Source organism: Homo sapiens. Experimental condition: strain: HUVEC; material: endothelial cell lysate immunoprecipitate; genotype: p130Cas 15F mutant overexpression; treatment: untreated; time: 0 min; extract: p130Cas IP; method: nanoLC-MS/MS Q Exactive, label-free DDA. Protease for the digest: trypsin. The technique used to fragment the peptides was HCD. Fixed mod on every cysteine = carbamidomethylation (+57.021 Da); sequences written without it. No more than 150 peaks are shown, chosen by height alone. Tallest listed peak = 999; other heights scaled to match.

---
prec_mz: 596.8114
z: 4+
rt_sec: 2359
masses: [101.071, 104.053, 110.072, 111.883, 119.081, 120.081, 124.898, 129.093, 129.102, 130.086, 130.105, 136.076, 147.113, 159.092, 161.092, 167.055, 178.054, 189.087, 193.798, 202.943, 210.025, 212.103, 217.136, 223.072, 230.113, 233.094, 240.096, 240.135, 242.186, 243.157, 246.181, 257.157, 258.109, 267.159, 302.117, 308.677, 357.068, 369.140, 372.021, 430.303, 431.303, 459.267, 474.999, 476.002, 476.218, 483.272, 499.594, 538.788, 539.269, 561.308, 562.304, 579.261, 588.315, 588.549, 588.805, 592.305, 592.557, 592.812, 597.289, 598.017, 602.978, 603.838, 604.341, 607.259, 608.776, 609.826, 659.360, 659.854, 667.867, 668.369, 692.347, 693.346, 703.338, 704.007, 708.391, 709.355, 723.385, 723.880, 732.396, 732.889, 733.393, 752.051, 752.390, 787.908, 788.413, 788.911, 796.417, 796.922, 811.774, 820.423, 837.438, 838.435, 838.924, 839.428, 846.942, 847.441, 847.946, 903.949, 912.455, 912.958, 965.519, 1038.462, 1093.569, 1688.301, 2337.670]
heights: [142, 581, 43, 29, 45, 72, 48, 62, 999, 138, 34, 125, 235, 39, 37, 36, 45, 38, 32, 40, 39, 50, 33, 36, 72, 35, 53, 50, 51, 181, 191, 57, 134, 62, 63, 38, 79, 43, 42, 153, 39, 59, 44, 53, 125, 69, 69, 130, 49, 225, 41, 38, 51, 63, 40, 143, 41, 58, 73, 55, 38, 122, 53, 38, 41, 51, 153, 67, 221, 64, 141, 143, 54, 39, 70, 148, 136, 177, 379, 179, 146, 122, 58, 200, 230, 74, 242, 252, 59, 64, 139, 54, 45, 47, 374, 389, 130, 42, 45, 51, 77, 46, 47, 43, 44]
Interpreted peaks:
147.113 → y1
246.181 → y2
430.303 → y4
708.391 → y6
837.438 → y7
965.519 → y8
483.272 → y8^2
1093.569 → y9
603.838 → y10^2
667.867 → y11^2
732.396 → y12^2
796.417 → y13^2
846.942 → y14^2
912.455 → y15^2
242.186 → b2
561.308 → b5
692.347 → b6
838.924 → b14^2
129.102 → y1-H2O
130.086 → y1-NH3
820.423 → y7-NH3
538.788 → y9-NH3^2
659.360 → y11-NH3^2
723.385 → y12-H2O^2
723.880 → y12-NH3^2
787.908 → y13-NH3^2
903.949 → y15-NH3^2
592.305 → precursor-H2O^4
592.557 → precursor-NH3^4
161.092 → int ST-CO
189.087 → int ST
212.103 → int TQ-H2O
230.113 → int TQ
233.094 → int TM
240.096 → int QE-H2O
258.109 → int QE
101.071 → immonium Q
104.053 → immonium M
136.076 → immonium Y
130.105 → y1-H2O M+1
431.303 → y4 M+1
592.812 → precursor-NH3^4 M+1
604.341 → y10^2 M+1
668.369 → y11^2 M+1
788.413 → y13-NH3^2 M+1
788.911 → y13-NH3^2 M+2
796.922 → y13^2 M+1
838.435 → y7 M+1
839.428 → b14^2 M+1
847.441 → y14^2 M+1
847.946 → y14^2 M+2
912.958 → y15^2 M+1
Candidates:
  IKSTMMTQEQIQKEYDALVK, secure, 99%
Mods: none
Calculated mass: 2383.2127 Da
Backbone bonds with an ion: 14 of 19
From protein: Unconventional myosin-VI (MYO6, Q9UM54)
Position in protein: 885-904
Organism: Homo sapiens